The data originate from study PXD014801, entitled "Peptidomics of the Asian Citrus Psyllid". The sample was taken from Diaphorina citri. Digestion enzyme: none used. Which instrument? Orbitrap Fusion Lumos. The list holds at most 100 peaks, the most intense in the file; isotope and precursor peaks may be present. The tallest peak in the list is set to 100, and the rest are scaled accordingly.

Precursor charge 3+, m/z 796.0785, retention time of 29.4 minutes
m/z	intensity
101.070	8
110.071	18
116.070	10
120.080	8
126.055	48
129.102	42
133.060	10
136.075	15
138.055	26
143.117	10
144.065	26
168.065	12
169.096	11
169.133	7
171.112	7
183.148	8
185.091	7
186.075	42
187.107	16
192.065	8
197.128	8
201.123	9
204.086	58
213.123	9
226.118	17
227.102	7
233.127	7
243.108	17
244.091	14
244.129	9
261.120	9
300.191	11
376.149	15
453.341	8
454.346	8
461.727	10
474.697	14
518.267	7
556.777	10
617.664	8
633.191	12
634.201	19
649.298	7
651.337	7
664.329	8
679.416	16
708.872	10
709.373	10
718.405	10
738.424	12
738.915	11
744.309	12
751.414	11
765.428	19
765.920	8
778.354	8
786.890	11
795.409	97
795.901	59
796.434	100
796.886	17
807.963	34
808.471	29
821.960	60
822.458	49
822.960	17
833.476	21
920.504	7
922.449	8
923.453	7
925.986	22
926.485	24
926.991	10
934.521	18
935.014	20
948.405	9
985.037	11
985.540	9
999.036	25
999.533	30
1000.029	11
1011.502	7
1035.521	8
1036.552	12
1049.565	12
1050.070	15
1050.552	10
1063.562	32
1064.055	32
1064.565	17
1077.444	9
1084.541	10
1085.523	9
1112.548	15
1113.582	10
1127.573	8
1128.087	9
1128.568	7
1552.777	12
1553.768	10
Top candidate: SPNRPQQNIPQRLLPQEEQN, probability 0.99
Molecular formula: C100H164N34O34 | Calculated mass: 2385.2149 Da | Bonds covered: 10 of 19 | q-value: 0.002 | Protein match: Protein obstructor-E (LOC103506532, A0A1S3CWB5) | Protein positions: 282-301 | Neutral mass: 2385.214 Da | Residues the ladder does not order: S1-P2, N3-N8, P10-R12, P15-Q16
Interpreted peaks:
- y1, 133.060
- y2, 261.120
- y6, 744.309
- b2, 185.091
- b8, 922.449
- b8^2, 461.727
- b9, 1035.521
- b9^2, 518.267
- b12^2, 708.872
- b13^2, 765.428
- b14^2, 821.960
- b16^2, 934.521
- b17^2, 999.036
- b18^2, 1063.562
- b19^2, 1127.573
- y2-18, 243.108
- y2-17, 244.091
- b16-17^2, 925.986
- immonium Q, 101.070
- b12^2 13C, 709.373
- b14^2 13C, 822.458
- b14^2 13C2, 822.960
- b8 13C, 923.453
- b16-17^2 13C, 926.485
- b16-17^2 13C2, 926.991
- b16^2 13C, 935.014
- b17^2 13C, 999.533
- b17^2 13C2, 1000.029
- b18^2 13C, 1064.055
- b18^2 13C2, 1064.565